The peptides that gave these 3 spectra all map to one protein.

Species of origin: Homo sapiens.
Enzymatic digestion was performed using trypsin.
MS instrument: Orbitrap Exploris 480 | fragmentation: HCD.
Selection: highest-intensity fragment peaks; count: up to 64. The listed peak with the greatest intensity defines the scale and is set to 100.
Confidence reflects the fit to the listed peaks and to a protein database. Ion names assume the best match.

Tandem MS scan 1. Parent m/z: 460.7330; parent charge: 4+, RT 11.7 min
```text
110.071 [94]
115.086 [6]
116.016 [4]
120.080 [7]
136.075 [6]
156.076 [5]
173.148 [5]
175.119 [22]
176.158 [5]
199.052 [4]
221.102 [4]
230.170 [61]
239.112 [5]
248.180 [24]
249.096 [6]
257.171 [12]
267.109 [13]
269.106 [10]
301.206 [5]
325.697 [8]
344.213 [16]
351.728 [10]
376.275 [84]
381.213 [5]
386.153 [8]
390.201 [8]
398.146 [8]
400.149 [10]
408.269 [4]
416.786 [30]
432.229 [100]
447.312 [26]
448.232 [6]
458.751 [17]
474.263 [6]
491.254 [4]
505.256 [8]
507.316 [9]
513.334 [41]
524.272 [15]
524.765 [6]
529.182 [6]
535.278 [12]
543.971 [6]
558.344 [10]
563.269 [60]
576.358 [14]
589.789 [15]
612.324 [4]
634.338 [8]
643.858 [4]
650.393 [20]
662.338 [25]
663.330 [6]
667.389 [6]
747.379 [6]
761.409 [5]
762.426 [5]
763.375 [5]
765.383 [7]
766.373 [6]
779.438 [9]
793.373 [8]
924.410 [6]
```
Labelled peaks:
m/z 376.275: y1 +K[TMT6plex]
m/z 513.334: y2 +H
m/z 257.171: y2^2
m/z 650.393: y3 +H
m/z 325.697: y3^2
m/z 779.438: y4 +E
m/z 458.751: y5^2 +H
m/z 524.272: y6^2 +M
m/z 589.789: y7^2 +M
m/z 432.229: b2 +[TMT6plex]-SD
m/z 563.269: b3 +M
m/z 662.338: b4 +V
m/z 793.373: b5 +M
m/z 924.410: b6 +M
m/z 381.213: y4-H2O^2
m/z 535.278: a3
m/z 634.338: a4
m/z 765.383: a5
m/z 239.112: internal HE-CO
m/z 249.096: internal HE-H2O
m/z 267.109: internal HE
m/z 269.106: internal MH
m/z 398.146: internal MHE
m/z 400.149: internal MMH
m/z 110.071: immonium H
m/z 230.170: cleaved tag
Peptide matches:
* [TMT6plex]-SDMVMMHEHHK[TMT6plex]	high

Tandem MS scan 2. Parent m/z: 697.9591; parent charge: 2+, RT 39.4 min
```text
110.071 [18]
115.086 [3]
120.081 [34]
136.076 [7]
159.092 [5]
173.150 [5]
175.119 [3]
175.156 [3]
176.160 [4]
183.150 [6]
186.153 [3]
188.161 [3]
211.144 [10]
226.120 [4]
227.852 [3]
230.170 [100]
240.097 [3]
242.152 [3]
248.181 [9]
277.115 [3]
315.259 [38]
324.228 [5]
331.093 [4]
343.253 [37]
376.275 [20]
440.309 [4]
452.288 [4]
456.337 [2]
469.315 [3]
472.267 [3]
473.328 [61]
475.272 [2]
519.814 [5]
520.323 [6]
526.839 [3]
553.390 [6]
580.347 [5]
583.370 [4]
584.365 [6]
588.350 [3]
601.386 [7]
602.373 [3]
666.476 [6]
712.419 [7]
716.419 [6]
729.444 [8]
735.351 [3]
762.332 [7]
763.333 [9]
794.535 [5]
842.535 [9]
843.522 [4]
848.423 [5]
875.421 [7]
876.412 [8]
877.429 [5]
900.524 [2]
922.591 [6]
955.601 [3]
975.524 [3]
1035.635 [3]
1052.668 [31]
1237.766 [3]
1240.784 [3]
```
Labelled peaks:
m/z 376.275: y1 +K[TMT6plex]
m/z 473.328: y2 +P
m/z 601.386: y3 +Q
m/z 729.444: y4 +Q
m/z 842.535: y5 +L
m/z 955.601: y6 +L
m/z 1052.668: y7 +P
m/z 526.839: y7^2
m/z 343.253: b1 +[TMT6plex]-I
m/z 440.309: b2 +P
m/z 553.390: b3 +L
m/z 666.476: b4 +L
m/z 794.535: b5 +Q
m/z 922.591: b6 +Q
m/z 584.365: y3-NH3
m/z 712.419: y4-NH3
m/z 1035.635: y7-NH3
m/z 315.259: a1
m/z 183.150: internal PL-CO
m/z 211.144: internal PL
m/z 226.120: internal QP
m/z 242.152: internal LQ
m/z 324.228: internal PLL
m/z 452.288: internal PLLQ
m/z 580.347: internal PLLQQ
m/z 230.170: cleaved tag
Peptide matches:
* [TMT6plex]-IPLLQQPK[TMT6plex]	high

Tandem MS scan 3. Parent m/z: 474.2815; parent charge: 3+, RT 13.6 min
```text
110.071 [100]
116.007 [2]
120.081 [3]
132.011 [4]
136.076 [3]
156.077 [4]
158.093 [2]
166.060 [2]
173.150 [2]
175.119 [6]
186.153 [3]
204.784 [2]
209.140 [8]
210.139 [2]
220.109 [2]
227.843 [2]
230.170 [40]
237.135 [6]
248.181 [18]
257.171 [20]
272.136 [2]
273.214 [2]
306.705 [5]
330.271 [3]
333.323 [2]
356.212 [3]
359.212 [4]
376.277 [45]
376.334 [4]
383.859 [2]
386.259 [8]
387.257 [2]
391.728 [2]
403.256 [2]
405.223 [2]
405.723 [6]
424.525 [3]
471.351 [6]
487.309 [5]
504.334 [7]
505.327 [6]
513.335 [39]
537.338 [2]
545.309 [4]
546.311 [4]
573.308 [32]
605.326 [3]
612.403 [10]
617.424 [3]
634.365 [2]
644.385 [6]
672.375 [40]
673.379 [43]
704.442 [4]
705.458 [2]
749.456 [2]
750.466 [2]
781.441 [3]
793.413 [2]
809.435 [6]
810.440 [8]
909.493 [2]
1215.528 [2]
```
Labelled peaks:
m/z 376.277: y1 +K[TMT6plex]
m/z 513.335: y2 +H
m/z 257.171: y2^2
m/z 612.403: y3 +V
m/z 306.705: y3^2
m/z 749.456: y4 +H
m/z 359.212: b1 +[TMT6plex]-E
m/z 573.308: b3 +DV
m/z 672.375: b4 +V
m/z 809.435: b5 +H
m/z 405.223: b5^2
m/z 545.309: a3
m/z 644.385: a4
m/z 781.441: a5
m/z 209.140: internal VH-CO
m/z 237.135: internal VH
m/z 110.071: immonium H
m/z 230.170: cleaved tag
Peptide matches:
* [TMT6plex]-EDVVHVHK[TMT6plex]	high

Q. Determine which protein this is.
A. Peptidyl-glycine alpha-amidating monooxygenase (PAM, P19021).

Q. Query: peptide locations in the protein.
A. SDMVMMHEHHK (353-363), IPLLQQPK (371-378), EDVVHVHK (402-409).

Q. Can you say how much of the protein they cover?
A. Covered residues: 27/973 (3%).